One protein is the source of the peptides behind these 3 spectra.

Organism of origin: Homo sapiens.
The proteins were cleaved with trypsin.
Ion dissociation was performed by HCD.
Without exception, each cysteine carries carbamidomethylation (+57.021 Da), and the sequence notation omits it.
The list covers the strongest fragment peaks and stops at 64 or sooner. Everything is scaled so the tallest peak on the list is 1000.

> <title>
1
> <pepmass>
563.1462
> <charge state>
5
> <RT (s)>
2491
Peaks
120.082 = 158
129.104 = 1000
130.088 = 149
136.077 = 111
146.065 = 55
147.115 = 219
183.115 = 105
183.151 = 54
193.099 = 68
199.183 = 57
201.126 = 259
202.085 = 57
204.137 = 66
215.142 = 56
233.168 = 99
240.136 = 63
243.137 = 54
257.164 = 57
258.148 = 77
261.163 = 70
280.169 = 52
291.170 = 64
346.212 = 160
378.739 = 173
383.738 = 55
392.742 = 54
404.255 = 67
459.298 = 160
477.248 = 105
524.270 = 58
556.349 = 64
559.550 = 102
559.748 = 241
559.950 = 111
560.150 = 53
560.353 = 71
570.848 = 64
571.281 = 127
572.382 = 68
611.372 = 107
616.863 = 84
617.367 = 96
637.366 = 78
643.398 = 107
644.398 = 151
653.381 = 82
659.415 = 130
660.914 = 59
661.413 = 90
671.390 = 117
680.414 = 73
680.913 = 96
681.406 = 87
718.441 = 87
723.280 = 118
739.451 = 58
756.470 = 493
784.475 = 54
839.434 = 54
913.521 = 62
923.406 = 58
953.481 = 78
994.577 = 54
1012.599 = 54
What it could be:
1. EVGRTKLEVKVVIKSNFKPSLLAQK: 0.99
Assigned peaks:
* 147.115 = y1 +K
* 346.212 = y3 +AQ
* 459.298 = y4 +L
* 572.382 = y5 +L
* 659.415 = y6 +S
* 756.470 = y7 +P
* 378.739 = y7^2+
* 616.863 = y11^2+
* 680.913 = y12^2+ +K
* 671.390 = b6
* 784.475 = b7 +L
* 392.742 = b7^2+
* 913.521 = b8 +E
* 1012.599 = b9 +V
* 570.848 = b10^2+ +K
* 556.349 = b15^3+
* 718.441 = b19^3+
* 129.104 = y1-H2O
* 130.088 = y1-NH3
* 257.164 = y2-H2O
* 739.451 = y7-NH3
* 653.381 = b6-H2O
* 383.738 = b7-H2O^2+
* 994.577 = b9-H2O
* 611.372 = b11-H2O^2+
* 660.914 = b12-H2O^2+
* 201.126 = a2
* 258.148 = a3
* 643.398 = a6
* 559.550 = prec-H2O^5+
* 559.748 = prec-NH3^5+
* 202.085 = int SN
* 215.142 = int LE-CO
* 243.137 = int LE
* 477.248 = int KSNF
* 120.082 = Imm-F
* 559.950 = prec-NH3^5+ iso1
* 560.150 = prec-NH3^5+ iso2
* 560.353 = prec-NH3^5+ iso3
* 617.367 = y11^2+ iso1
* 661.413 = b12-H2O^2+ iso1

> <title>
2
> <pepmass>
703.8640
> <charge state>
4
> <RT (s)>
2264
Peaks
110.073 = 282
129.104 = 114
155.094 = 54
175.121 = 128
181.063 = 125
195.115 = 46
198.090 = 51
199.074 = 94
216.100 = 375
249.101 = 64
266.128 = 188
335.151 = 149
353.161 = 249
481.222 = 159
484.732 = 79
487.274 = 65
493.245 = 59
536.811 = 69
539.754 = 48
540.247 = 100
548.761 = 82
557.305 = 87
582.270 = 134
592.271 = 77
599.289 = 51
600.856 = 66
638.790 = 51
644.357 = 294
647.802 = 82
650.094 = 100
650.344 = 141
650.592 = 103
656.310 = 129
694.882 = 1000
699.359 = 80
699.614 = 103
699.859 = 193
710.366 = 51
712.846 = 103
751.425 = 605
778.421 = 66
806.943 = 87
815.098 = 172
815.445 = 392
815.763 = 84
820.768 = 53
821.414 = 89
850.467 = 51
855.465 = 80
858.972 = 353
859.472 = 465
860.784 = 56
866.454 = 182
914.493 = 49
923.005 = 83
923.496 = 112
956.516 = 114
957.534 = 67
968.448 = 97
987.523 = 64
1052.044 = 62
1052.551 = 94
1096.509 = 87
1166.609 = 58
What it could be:
1. SQHQTKEEQSQITSQVTGQIGWRR: 0.99
Assigned peaks:
* 175.121 = y1 +R
* 487.274 = y8^2+
* 536.811 = y9^2+ +V
* 644.357 = y11^2+ +SQ
* 694.882 = y12^2+ +T
* 751.425 = y13^2+ +I
* 858.972 = y15^2+ +SQ
* 923.005 = y16^2+ +Q
* 987.523 = y17^2+ +E
* 1052.044 = y18^2+ +E
* 1166.609 = y20^2+ +TK
* 820.768 = y21^3+ +Q
* 866.454 = y22^3+ +H
* 650.094 = y22^4+
* 216.100 = b2 +SQ
* 353.161 = b3 +H
* 481.222 = b4 +Q
* 582.270 = b5 +T
* 710.366 = b6 +K
* 968.448 = b8 +EE
* 484.732 = b8^2+
* 1096.509 = b9 +Q
* 548.761 = b9^2+
* 656.310 = b11^2+ +SQ
* 712.846 = b12^2+ +I
* 557.305 = y4-NH3
* 855.465 = y7-NH3
* 956.516 = y8-NH3
* 806.943 = y14-NH3^2+
* 914.493 = y16-NH3^2+
* 198.090 = b2-H2O
* 199.074 = b2-NH3
* 335.151 = b3-H2O
* 539.754 = b9-H2O^2+
* 540.247 = b9-NH3^2+
* 699.359 = prec-H2O^4+
* 699.614 = prec-NH3^4+
* 266.128 = int QH
* 110.073 = Imm-H
* 650.344 = y22^4+ iso1
* 650.592 = y22^4+ iso2
* 699.859 = prec-NH3^4+ iso1
* 859.472 = y15^2+ iso1
* 1052.551 = y18^2+ iso1

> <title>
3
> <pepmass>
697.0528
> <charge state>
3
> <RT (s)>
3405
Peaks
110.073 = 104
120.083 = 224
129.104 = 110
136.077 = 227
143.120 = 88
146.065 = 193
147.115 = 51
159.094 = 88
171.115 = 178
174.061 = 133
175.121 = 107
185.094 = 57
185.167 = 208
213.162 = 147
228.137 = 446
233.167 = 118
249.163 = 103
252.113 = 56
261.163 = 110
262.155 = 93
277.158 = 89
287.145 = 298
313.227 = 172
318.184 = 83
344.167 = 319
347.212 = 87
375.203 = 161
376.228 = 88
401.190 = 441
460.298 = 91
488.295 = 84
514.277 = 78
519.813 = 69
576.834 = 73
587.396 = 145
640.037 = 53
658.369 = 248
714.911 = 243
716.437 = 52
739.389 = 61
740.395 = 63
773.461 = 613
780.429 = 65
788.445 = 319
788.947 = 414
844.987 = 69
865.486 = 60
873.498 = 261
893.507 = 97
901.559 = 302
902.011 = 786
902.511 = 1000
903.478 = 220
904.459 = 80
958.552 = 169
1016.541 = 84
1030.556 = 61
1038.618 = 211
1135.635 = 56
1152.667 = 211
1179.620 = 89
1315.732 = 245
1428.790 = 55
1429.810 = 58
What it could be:
1. (+42.01)-MIGGLFIYNHKGEVLISR: 0.99
Assigned peaks:
* 175.121 = y1 +R
* 262.155 = y2 +S
* 587.396 = y5 +VLI
* 716.437 = y6 +E
* 773.461 = y7 +G
* 901.559 = y8 +K
* 1038.618 = y9 +H
* 519.813 = y9^2+
* 1152.667 = y10 +N
* 576.834 = y10^2+
* 1315.732 = y11 +Y
* 658.369 = y11^2+
* 714.911 = y12^2+ +I
* 788.445 = y13^2+ +F
* 844.987 = y14^2+ +L
* 873.498 = y15^2+ +G
* 902.011 = y16^2+ +G
* 958.552 = y17^2+ +I
* 174.061 = b1 +(+42.01)-M
* 287.145 = b2 +I
* 344.167 = b3 +G
* 401.190 = b4 +G
* 514.277 = b5 +L
* 1135.635 = y10-NH3
* 146.065 = a1
* 143.120 = int IG-CO
* 171.115 = int IG
* 185.167 = int VL-CO
* 213.162 = int VL
* 228.137 = int IGG
* 233.167 = int LF-CO
* 249.163 = int IY-CO
* 252.113 = int NH
* 261.163 = int LF
* 277.158 = int IY
* 318.184 = int GLF
* 110.073 = Imm-H
* 120.083 = Imm-F
* 136.077 = Imm-Y
* 788.947 = y13^2+ iso1
* 902.511 = y16^2+ iso1

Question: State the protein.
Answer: AP-2 complex subunit mu (AP2M1, Q96CW1).

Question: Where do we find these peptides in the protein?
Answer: MIGGLFIYNHKGEVLISR (1-18), SQHQTKEEQSQITSQVTGQIGWRR (140-163), EVGRTKLEVKVVIKSNFKPSLLAQK (295-319).

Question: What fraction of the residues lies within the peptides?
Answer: In residues: 67 of 435, or 15%.